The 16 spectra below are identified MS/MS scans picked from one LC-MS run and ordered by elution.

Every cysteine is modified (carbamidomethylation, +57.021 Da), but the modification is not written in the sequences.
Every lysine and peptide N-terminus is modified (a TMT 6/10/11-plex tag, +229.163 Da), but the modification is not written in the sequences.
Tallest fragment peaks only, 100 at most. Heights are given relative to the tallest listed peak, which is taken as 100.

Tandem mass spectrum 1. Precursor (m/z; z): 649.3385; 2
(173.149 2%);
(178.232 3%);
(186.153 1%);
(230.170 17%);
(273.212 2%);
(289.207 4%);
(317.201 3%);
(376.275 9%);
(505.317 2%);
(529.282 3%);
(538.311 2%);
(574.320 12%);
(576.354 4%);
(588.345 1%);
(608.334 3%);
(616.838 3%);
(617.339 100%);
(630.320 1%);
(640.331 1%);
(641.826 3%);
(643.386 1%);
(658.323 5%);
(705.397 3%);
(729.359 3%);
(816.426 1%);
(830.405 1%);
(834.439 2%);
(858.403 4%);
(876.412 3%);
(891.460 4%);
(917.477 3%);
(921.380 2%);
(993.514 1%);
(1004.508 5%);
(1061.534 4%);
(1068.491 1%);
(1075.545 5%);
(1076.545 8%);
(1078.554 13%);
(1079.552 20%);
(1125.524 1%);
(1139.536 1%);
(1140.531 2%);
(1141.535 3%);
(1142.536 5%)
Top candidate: SM(ox)EEAEK
Match confidence: strong
Alternatives: none in contention
Mods: oxidation on M2
Share of listed intensity explained: 59%
Species: Rattus norvegicus
Precursor neutral mass: 1296.662 Da
Order not shown by the fragments: none
Matched peaks: 376.275 is y1, 505.317 is y2, 576.354 is y3, 705.397 is y4, 834.439 is y5, 317.201 is b1, 816.426 is y5-18, 917.477 is y6-64, 529.282 is b3-64, 658.323 is b4-64, 729.359 is b5-64, 858.403 is b6-64, 289.207 is a1, 617.339 is precursor-64(2+), 640.331 is precursor-18(2+), 230.170 is whole tag

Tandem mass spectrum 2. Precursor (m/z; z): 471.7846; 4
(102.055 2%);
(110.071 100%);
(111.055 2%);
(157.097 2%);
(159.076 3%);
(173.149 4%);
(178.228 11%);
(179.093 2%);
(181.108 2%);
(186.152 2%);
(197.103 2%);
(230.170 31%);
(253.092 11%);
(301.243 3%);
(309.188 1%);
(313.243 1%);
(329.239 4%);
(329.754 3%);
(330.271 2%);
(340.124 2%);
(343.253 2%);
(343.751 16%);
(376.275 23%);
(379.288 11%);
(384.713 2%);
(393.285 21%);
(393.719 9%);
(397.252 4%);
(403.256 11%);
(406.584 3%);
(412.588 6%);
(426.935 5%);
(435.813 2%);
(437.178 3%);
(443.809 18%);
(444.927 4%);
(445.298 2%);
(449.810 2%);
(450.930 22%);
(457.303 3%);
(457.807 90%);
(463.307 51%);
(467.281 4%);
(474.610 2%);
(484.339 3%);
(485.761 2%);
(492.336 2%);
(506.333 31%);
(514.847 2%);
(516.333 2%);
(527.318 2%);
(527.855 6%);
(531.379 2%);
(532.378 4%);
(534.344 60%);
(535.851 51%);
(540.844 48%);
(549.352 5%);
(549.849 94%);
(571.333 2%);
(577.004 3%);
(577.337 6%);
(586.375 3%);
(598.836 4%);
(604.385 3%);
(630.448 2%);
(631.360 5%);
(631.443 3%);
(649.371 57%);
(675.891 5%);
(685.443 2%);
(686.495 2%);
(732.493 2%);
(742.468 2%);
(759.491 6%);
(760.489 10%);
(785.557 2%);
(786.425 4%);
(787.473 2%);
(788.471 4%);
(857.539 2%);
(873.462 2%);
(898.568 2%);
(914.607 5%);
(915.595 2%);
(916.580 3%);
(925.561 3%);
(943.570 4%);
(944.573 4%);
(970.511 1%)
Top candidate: VKVEPSHDASK
Match confidence: very strong
Alternatives: none in contention
Mods: only the fixed ones
Share of listed intensity explained: 75%
Species: Rattus norvegicus
Precursor neutral mass: 1883.109 Da
Order not shown by the fragments: none
Matched peaks: 376.275 is y1, 463.307 is y2, 534.344 is y3, 649.371 is y4, 786.425 is y5, 393.719 is y5(2+), 873.462 is y6, 970.511 is y7, 485.761 is y7(2+), 329.239 is b1, 686.495 is b2, 343.751 is b2(2+), 785.557 is b3, 393.285 is b3(2+), 914.607 is b4, 457.807 is b4(2+), 506.333 is b5(2+), 549.849 is b6(2+), 412.588 is b7(3+), 675.891 is b8(2+), 450.930 is b8(3+), 474.610 is b9(3+), 445.298 is y2-18, 516.333 is y3-18, 631.360 is y4-18, 384.713 is y5-18(2+), 540.844 is b6-18(2+), 301.243 is a1, 467.281 is precursor-18(4+), 159.076 is internal AS, 253.092 is internal HD, 340.124 is internal SHD, 437.178 is internal PSHD, 586.375 is internal KVE, 102.055 is immonium E, 110.071 is immonium H, 230.170 is whole tag

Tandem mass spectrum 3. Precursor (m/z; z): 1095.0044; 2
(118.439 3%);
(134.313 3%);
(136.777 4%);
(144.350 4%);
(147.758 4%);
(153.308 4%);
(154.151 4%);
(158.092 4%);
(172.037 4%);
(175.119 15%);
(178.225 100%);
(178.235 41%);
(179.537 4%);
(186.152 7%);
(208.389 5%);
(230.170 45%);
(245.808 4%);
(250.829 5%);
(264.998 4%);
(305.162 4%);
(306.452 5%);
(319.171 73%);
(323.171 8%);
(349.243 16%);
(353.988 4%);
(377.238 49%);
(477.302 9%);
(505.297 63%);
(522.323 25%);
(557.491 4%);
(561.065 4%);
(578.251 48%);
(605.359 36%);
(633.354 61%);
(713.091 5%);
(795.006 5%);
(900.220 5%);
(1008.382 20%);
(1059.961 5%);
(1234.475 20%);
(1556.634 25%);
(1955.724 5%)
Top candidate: FQQPPQPEGEEDGSDGSR
Match confidence: strong
Alternatives: none in contention
Mods: only the fixed ones
Share of listed intensity explained: 65%
Species: Rattus norvegicus
Precursor neutral mass: 2187.994 Da
Order not shown by the fragments: P4-Q6, P7-E8, G9-D12, G13-D15, G16-S17
Matched peaks: 175.119 is y1, 319.171 is y3, 578.251 is y6, 1008.382 is y10, 1234.475 is y12, 1556.634 is y15, 377.238 is b1, 505.297 is b2, 633.354 is b3, 158.092 is y1-17, 349.243 is a1, 477.302 is a2, 605.359 is a3, 323.171 is internal QPP, 230.170 is whole tag

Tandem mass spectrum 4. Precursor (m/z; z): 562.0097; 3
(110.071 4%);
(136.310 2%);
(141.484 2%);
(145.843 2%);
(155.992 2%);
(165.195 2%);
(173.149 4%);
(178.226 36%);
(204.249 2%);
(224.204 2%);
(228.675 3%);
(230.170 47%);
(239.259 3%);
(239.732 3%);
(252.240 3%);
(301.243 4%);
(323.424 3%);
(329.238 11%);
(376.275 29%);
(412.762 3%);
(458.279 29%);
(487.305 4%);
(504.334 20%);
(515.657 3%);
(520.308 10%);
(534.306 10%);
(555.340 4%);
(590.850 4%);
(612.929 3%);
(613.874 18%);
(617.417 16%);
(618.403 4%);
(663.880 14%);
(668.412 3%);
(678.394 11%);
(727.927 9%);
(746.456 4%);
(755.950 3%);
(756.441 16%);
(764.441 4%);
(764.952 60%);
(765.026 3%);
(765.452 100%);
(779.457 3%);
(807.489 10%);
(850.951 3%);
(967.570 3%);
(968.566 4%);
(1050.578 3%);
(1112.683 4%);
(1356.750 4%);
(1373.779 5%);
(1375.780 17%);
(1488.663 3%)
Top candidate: VEPLRNELQK
Match confidence: very strong
Alternatives: none in contention
Mods: only the fixed ones
Share of listed intensity explained: 39%
Precursor neutral mass: 1683.007 Da
Order not shown by the fragments: none
Matched peaks: 376.275 is y1, 504.334 is y2, 617.417 is y3, 746.456 is y4, 613.874 is y8(2+), 678.394 is y9(2+), 329.238 is b1, 458.279 is b2, 555.340 is b3, 668.412 is b4, 412.762 is b5(2+), 534.306 is b7(2+), 590.850 is b8(2+), 487.305 is y2-17, 807.489 is b5-17, 1050.578 is b7-17, 301.243 is a1, 230.170 is whole tag

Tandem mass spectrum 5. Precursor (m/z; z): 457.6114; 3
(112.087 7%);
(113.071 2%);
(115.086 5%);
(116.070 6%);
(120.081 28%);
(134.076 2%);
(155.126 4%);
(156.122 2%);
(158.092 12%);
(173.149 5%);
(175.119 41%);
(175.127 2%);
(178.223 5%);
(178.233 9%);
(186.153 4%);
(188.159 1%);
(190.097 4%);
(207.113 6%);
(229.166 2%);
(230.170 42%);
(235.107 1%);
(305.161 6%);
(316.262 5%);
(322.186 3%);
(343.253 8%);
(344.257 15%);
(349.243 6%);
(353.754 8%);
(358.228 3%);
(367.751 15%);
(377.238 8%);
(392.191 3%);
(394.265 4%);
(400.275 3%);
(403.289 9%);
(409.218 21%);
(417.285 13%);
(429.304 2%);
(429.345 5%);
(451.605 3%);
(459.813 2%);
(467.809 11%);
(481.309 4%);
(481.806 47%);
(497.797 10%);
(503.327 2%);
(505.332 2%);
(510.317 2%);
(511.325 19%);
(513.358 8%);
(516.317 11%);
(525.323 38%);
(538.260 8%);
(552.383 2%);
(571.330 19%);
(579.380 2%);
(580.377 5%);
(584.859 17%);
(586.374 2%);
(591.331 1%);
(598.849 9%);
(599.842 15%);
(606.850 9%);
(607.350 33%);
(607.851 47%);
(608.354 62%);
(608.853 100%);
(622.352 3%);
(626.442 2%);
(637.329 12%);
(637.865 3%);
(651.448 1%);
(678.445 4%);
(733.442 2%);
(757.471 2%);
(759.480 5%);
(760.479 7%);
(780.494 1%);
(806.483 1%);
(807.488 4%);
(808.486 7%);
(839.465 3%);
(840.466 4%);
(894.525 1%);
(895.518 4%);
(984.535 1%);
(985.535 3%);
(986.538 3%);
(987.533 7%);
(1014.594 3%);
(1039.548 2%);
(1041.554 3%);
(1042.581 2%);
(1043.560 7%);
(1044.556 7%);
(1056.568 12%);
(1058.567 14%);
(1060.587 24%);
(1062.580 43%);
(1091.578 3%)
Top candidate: FKVESFR
Match confidence: very strong
Alternatives: none in contention
Mods: only the fixed ones
Share of listed intensity explained: 33%
Species: Rattus norvegicus
Precursor neutral mass: 1369.812 Da
Order not shown by the fragments: none
Matched peaks: 175.119 is y1, 322.186 is y2, 409.218 is y3, 538.260 is y4, 637.329 is y5, 497.797 is y6(2+), 377.238 is b1, 367.751 is b2(2+), 417.285 is b3(2+), 481.806 is b4(2+), 525.323 is b5(2+), 158.092 is y1-17, 305.161 is y2-17, 392.191 is y3-17, 516.317 is b5-18(2+), 349.243 is a1, 451.605 is precursor-18(3+), 586.374 is internal KVE, 112.087 is immonium R-17, 120.081 is immonium F, 230.170 is whole tag

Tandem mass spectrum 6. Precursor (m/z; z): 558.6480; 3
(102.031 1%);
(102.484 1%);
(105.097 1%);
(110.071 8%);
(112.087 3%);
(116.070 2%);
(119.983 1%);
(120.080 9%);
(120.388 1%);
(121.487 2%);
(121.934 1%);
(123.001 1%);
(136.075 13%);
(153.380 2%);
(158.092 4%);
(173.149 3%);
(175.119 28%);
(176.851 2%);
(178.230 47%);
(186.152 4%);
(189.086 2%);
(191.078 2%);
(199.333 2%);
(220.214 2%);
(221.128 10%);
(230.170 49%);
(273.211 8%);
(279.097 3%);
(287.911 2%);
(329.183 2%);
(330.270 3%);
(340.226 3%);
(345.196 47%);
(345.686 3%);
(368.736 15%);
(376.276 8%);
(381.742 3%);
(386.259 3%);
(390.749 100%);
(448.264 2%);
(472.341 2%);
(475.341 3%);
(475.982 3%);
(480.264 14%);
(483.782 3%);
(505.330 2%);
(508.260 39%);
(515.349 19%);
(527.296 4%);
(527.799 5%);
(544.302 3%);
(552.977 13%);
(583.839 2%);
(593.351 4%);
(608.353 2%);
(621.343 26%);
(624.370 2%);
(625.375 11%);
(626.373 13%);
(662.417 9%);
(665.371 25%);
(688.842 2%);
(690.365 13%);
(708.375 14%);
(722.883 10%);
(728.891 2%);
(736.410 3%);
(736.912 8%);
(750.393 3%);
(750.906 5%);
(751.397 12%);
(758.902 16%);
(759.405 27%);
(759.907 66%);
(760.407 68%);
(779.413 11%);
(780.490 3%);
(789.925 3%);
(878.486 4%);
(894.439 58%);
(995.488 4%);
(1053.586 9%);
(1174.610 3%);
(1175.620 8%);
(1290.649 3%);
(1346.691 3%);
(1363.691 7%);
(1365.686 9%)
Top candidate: DYLSADTFKR
Match confidence: very strong
Alternatives: none in contention
Mods: only the fixed ones
Share of listed intensity explained: 54%
Species: Rattus norvegicus
Precursor neutral mass: 1672.922 Da
Order not shown by the fragments: F8-K9
Matched peaks: 175.119 is y1, 340.226 is y3(2+), 780.490 is y4, 390.749 is y4(2+), 448.264 is y5(2+), 483.782 is y6(2+), 1053.586 is y7, 527.296 is y7(2+), 583.839 is y8(2+), 665.371 is y9(2+), 345.196 is b1, 508.260 is b2, 621.343 is b3, 708.375 is b4, 779.413 is b5, 894.439 is b6, 995.488 is b7, 158.092 is y1-17, 515.349 is y2-17, 662.417 is y3-17, 381.742 is y4-18(2+), 878.486 is y5-17, 690.365 is b4-18, 480.264 is a2, 593.351 is a3, 505.330 is internal FK, 112.087 is immonium R-17, 120.080 is immonium F, 136.075 is immonium Y, 230.170 is whole tag, 527.799 is y7(2+) iso1

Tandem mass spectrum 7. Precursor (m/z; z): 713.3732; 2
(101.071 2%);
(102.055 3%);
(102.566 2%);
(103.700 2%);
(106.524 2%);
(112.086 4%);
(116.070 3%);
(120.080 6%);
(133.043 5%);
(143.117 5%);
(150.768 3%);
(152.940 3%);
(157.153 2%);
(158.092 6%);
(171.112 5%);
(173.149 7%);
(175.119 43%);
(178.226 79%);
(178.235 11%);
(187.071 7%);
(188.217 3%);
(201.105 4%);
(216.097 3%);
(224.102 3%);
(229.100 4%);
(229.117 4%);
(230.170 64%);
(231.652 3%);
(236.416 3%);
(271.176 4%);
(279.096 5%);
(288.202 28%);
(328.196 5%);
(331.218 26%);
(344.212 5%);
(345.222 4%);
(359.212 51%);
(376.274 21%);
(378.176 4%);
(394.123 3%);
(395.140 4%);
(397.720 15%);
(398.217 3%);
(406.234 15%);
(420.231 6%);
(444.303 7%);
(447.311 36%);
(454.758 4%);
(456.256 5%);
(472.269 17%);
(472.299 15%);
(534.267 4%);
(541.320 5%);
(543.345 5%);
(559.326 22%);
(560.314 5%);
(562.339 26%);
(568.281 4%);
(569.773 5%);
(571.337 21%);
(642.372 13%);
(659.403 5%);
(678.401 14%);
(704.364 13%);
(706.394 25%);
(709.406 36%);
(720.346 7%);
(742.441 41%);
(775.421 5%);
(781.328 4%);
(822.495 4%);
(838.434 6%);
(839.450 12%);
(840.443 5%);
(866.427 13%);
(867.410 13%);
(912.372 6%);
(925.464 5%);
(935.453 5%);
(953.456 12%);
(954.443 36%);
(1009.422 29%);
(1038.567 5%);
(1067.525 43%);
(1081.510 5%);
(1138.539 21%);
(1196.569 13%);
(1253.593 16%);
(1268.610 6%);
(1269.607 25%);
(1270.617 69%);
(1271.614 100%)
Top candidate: EISFCSQGIR
Match confidence: very strong
Alternatives: none in contention
Mods: only the fixed ones
Share of listed intensity explained: 42%
Species: Rattus norvegicus
Precursor neutral mass: 1424.732 Da
Order not shown by the fragments: none
Matched peaks: 175.119 is y1, 288.202 is y2, 345.222 is y3, 560.314 is y5, 720.346 is y6, 867.410 is y7, 954.443 is y8, 1067.525 is y9, 534.267 is y9(2+), 359.212 is b1, 472.299 is b2, 559.326 is b3, 706.394 is b4, 866.427 is b5, 953.456 is b6, 1081.510 is b7, 1138.539 is b8, 158.092 is y1-17, 271.176 is y2-17, 328.196 is y3-17, 456.256 is y4-17, 541.320 is b3-18, 935.453 is b6-18, 331.218 is a1, 444.303 is a2, 678.401 is a4, 838.434 is a5, 925.464 is a6, 704.364 is precursor-18(2+), 395.140 is internal SFC, 101.071 is immonium Q, 102.055 is immonium E, 112.086 is immonium R-17, 120.080 is immonium F, 133.043 is immonium C(cam), 230.170 is whole tag

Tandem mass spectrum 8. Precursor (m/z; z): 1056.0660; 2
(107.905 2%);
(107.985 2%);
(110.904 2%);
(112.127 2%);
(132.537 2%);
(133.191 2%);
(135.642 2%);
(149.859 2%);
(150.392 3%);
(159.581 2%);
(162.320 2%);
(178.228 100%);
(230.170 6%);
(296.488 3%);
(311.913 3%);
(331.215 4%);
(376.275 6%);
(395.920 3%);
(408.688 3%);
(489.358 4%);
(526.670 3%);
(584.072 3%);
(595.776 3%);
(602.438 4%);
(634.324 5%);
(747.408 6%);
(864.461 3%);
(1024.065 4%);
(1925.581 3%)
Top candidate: TSESLCQNNM(ox)VILK
Match confidence: strong
Alternatives: none in contention
Mods: oxidation on M10
Share of listed intensity explained: 20%
Species: Rattus norvegicus
Precursor neutral mass: 2110.117 Da
Order not shown by the fragments: S2-S4, C6-V11
Matched peaks: 376.275 is y1, 489.358 is y2, 602.438 is y3, 331.215 is b1, 634.324 is b4, 747.408 is b5, 1024.065 is precursor-64(2+), 230.170 is whole tag

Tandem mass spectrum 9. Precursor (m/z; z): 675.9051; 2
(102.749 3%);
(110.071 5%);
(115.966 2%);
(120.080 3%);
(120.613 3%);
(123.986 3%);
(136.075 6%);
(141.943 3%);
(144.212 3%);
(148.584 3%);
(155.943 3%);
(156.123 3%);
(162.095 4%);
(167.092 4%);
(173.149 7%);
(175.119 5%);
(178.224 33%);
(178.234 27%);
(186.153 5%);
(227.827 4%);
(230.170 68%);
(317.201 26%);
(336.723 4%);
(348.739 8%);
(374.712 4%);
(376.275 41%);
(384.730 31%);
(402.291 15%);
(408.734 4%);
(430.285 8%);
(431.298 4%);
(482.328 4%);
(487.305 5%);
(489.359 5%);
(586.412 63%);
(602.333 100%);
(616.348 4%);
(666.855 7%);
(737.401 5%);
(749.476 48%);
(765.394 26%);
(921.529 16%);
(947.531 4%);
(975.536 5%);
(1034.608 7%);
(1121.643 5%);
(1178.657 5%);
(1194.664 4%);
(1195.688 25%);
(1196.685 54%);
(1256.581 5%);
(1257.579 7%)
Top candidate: SLGDYPLK
Match confidence: very strong
Alternatives: none in contention
Mods: only the fixed ones
Share of listed intensity explained: 60%
Species: Rattus norvegicus
Precursor neutral mass: 1349.796 Da
Order not shown by the fragments: none
Matched peaks: 376.275 is y1, 489.359 is y2, 586.412 is y3, 749.476 is y4, 921.529 is y6, 1034.608 is y7, 317.201 is b1, 430.285 is b2, 487.305 is b3, 602.333 is b4, 765.394 is b5, 975.536 is b7, 402.291 is a2, 737.401 is a5, 136.075 is immonium Y, 230.170 is whole tag

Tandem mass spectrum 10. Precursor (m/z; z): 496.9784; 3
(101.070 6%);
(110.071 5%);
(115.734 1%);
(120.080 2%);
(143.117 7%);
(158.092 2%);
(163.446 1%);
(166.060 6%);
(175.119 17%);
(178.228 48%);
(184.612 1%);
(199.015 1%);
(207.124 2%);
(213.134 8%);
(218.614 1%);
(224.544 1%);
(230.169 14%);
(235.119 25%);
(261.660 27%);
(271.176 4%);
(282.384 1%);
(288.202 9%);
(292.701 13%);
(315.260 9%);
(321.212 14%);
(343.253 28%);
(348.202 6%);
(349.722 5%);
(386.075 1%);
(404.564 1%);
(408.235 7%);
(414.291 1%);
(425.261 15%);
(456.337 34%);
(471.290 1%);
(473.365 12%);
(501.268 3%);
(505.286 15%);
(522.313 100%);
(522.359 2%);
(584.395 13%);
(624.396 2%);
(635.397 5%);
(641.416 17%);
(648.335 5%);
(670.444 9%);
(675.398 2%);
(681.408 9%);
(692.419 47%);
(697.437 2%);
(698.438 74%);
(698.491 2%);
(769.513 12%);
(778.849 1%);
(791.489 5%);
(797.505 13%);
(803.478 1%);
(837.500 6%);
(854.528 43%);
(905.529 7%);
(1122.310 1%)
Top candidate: ILQGGVGIPHIR
Match confidence: very strong
Alternatives: none in contention
Mods: only the fixed ones
Share of listed intensity explained: 81%
Species: Rattus norvegicus
Precursor neutral mass: 1487.913 Da
Order not shown by the fragments: none
Matched peaks: 175.119 is y1, 288.202 is y2, 425.261 is y3, 213.134 is y3(2+), 522.313 is y4, 261.660 is y4(2+), 635.397 is y5, 692.419 is y6, 791.489 is y7, 905.529 is y9, 343.253 is b1, 456.337 is b2, 584.395 is b3, 641.416 is b4, 698.438 is b5, 797.505 is b6, 854.528 is b7, 158.092 is y1-17, 271.176 is y2-17, 408.235 is y3-17, 505.286 is y4-17, 675.398 is y6-17, 624.396 is b4-17, 681.408 is b5-17, 837.500 is b7-17, 315.260 is a1, 670.444 is a5, 769.513 is a6, 207.124 is internal PH-28, 235.119 is internal PH, 348.202 is internal IPH, 101.070 is immonium Q, 110.071 is immonium H, 230.169 is whole tag

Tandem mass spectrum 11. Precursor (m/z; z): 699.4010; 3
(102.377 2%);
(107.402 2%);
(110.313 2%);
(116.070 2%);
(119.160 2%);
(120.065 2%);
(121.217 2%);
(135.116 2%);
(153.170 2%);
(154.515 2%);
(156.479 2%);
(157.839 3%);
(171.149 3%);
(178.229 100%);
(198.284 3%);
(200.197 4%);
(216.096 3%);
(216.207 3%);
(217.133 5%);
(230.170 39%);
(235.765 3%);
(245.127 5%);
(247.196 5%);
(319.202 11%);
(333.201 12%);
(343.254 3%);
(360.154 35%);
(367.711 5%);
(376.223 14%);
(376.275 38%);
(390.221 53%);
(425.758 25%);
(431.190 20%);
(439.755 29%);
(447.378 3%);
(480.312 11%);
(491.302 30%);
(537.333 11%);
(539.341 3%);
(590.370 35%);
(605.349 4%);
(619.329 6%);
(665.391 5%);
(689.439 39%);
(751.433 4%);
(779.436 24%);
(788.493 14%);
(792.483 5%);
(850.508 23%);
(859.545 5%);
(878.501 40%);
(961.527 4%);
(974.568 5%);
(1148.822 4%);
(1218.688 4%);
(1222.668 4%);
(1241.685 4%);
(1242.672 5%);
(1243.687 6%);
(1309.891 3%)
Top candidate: IHGQNVPFDAVVVDK
Match confidence: very strong
Alternatives: none in contention
Mods: only the fixed ones
Share of listed intensity explained: 64%
Species: Rattus norvegicus
Precursor neutral mass: 2095.181 Da
Order not shown by the fragments: P7-F8, A10-V11
Matched peaks: 376.275 is y1, 491.302 is y2, 590.370 is y3, 689.439 is y4, 859.545 is y6, 974.568 is y7, 1218.688 is y9, 343.254 is b1, 480.312 is b2, 537.333 is b3, 665.391 is b4, 333.201 is b4(2+), 779.436 is b5, 390.221 is b5(2+), 878.501 is b6, 439.755 is b6(2+), 619.329 is b9(2+), 850.508 is a6, 217.133 is internal PF-28, 245.127 is internal PF, 360.154 is internal PFD, 431.190 is internal PFDA, 230.170 is whole tag

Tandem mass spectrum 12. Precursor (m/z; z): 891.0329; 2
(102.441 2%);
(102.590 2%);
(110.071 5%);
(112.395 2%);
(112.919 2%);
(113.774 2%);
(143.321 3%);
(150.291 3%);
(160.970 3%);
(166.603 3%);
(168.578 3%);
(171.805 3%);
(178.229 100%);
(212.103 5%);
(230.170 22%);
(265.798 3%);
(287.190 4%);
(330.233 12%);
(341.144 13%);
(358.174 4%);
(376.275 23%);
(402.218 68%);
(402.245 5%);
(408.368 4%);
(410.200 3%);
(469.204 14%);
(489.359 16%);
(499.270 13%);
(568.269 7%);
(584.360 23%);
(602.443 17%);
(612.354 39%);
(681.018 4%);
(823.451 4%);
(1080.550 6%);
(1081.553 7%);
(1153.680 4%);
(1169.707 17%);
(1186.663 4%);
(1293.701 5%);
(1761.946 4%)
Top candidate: GDPIPNEQVLIK
Match confidence: very strong
Alternatives: none in contention
Mods: only the fixed ones
Share of listed intensity explained: 62%
Precursor neutral mass: 1780.051 Da
Order not shown by the fragments: P5-N6, E7-Q8
Matched peaks: 376.275 is y1, 489.359 is y2, 602.443 is y3, 1169.707 is y8, 287.190 is b1, 402.218 is b2, 499.270 is b3, 612.354 is b4, 823.451 is b6, 1080.550 is b8, 584.360 is a4, 212.103 is internal PN, 341.144 is internal PNE, 469.204 is internal PNEQ, 568.269 is internal PNEQV, 230.170 is whole tag, 1081.553 is b8 iso1

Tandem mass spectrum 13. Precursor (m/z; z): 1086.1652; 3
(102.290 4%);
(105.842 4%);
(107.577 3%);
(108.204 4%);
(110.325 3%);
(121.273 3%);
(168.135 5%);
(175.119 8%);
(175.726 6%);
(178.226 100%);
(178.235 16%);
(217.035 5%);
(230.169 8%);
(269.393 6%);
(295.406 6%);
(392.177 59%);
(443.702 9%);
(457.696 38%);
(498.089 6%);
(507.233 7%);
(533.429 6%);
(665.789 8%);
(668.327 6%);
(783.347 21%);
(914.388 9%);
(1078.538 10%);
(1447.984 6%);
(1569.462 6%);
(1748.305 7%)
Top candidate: DAHDDMVTSEVDFTSEAVTATETSEALR
Match confidence: strong
Alternatives: none in contention
Mods: only the fixed ones
Share of listed intensity explained: 46%
Species: Rattus norvegicus
Precursor neutral mass: 3255.474 Da
Order not shown by the fragments: D1-D4, T8-E10, V11-V18, T19-L27
Matched peaks: 175.119 is y1, 1078.538 is y10, 668.327 is b4, 783.347 is b5, 392.177 is b5(2+), 914.388 is b6, 457.696 is b6(2+), 507.233 is b7(2+), 665.789 is b10(2+), 230.169 is whole tag

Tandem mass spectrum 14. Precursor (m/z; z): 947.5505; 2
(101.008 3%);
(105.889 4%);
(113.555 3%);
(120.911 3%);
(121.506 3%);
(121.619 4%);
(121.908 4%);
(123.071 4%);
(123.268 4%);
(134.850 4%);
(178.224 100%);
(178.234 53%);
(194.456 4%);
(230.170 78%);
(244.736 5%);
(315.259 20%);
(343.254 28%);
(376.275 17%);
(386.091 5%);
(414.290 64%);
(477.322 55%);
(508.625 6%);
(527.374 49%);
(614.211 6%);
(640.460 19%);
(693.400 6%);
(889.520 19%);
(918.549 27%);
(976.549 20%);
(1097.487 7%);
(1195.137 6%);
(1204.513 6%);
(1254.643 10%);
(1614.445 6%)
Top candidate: IAIIYDSPVTDTK
Match confidence: very strong
Alternatives: none in contention
Mods: only the fixed ones
Share of listed intensity explained: 63%
Species: Rattus norvegicus
Precursor neutral mass: 1893.086 Da
Order not shown by the fragments: Y5-D6, P8-V9, T10-D11
Matched peaks: 376.275 is y1, 477.322 is y2, 693.400 is y4, 889.520 is y6, 976.549 is y7, 1254.643 is y9, 343.254 is b1, 414.290 is b2, 527.374 is b3, 640.460 is b4, 918.549 is b6, 315.259 is a1, 230.170 is whole tag

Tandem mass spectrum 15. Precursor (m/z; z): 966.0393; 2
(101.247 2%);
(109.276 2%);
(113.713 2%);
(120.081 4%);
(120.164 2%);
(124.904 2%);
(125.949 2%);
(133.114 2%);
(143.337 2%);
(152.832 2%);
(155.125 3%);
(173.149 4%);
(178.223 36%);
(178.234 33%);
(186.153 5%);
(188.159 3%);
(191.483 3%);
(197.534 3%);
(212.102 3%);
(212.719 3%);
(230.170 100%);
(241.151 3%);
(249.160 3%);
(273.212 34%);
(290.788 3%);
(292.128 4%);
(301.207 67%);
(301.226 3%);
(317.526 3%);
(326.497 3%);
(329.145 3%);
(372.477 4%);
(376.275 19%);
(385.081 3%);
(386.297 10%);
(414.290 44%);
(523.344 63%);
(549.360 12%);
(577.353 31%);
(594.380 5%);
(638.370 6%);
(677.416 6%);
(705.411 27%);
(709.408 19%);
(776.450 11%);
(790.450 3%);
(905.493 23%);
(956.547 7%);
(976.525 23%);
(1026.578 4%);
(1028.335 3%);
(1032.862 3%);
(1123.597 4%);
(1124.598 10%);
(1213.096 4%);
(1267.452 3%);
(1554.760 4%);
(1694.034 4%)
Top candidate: ALYQAEAFVADFK
Match confidence: very strong
Alternatives: none in contention
Mods: only the fixed ones
Share of listed intensity explained: 74%
Precursor neutral mass: 1930.064 Da
Order not shown by the fragments: none
Matched peaks: 376.275 is y1, 523.344 is y2, 638.370 is y3, 709.408 is y4, 1026.578 is y7, 301.207 is b1, 414.290 is b2, 577.353 is b3, 705.411 is b4, 776.450 is b5, 905.493 is b6, 976.525 is b7, 1123.597 is b8, 273.212 is a1, 386.297 is a2, 549.360 is a3, 677.416 is a4, 292.128 is internal YQ, 329.145 is internal QAE, 120.081 is immonium F, 230.170 is whole tag

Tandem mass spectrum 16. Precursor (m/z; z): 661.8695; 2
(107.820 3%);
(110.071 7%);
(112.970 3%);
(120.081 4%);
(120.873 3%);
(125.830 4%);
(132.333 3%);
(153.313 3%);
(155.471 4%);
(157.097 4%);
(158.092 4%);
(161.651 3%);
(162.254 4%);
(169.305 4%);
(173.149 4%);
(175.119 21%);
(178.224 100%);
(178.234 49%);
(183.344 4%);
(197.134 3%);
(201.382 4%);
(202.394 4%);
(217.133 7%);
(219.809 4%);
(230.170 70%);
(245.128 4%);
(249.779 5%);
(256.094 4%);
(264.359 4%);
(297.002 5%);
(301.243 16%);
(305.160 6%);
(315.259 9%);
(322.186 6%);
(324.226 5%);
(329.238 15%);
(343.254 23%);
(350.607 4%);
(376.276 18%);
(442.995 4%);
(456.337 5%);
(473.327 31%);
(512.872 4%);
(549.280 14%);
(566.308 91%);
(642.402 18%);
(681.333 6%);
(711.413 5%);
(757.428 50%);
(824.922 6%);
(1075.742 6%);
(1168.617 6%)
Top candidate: LLADDPFFR
Match confidence: very strong
Alternatives: none in contention
Mods: only the fixed ones
Share of listed intensity explained: 47%
Precursor neutral mass: 1321.724 Da
Order not shown by the fragments: A3-D4, P6-F7
Matched peaks: 175.119 is y1, 322.186 is y2, 566.308 is y4, 681.333 is y5, 343.254 is b1, 456.337 is b2, 642.402 is b4, 757.428 is b5, 158.092 is y1-17, 305.160 is y2-17, 549.280 is y4-17, 315.259 is a1, 120.081 is immonium F, 230.170 is whole tag

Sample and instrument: The specimen is from Rattus norvegicus. The proteins were cleaved with trypsin. Data were collected with HCD fragmentation on Q Exactive.